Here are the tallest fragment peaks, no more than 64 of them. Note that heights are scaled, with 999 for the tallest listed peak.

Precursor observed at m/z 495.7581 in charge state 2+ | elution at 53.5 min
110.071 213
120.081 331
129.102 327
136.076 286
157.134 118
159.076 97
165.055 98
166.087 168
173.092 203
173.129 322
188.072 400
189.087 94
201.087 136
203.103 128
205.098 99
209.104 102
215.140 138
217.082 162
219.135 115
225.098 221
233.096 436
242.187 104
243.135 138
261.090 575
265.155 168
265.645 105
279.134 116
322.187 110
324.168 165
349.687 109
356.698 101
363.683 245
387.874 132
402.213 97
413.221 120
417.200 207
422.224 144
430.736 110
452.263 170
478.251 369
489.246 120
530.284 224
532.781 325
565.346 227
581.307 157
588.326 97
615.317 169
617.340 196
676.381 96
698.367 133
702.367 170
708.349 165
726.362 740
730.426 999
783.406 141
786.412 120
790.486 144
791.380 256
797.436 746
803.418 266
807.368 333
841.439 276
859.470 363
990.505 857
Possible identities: {"MEIKSHVF": "confident, 99%"}
Precursor error: +1.2 ppm
Cleavages seen: 7 of 7
Protein: Serine/threonine-protein kinase Sgk1 (SGK1, O00141)
Position in protein: 347-354
Measured neutral mass: 989.502 Da
Assignments:
166.087 → y1 +F
265.155 → y2 +V
402.213 → y3 +H
489.246 → y4 +S
617.340 → y5 +K
730.426 → y6 +I
859.470 → y7 +E
261.090 → b2 +ME
726.362 → b6
363.683 → b6 2+
413.221 → b7 2+ +V
708.349 → b6-H2O
233.096 → a2
698.367 → a6
990.505 → p
324.168 → int SHV
452.263 → int KSHV
110.071 → immonium H
120.081 → immonium F

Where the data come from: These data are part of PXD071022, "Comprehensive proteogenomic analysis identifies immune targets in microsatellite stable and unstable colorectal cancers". The sample comes from Homo sapiens. Recorded for this sample: material: primary tumor tissue (large intestine); clinical group: colorectal adenocarcinoma; extract: HLA class I peptides (W6/32 immunoprecipitation). The peptides went into the measurement without being digested by a protease. MS instrument: Orbitrap Ascend.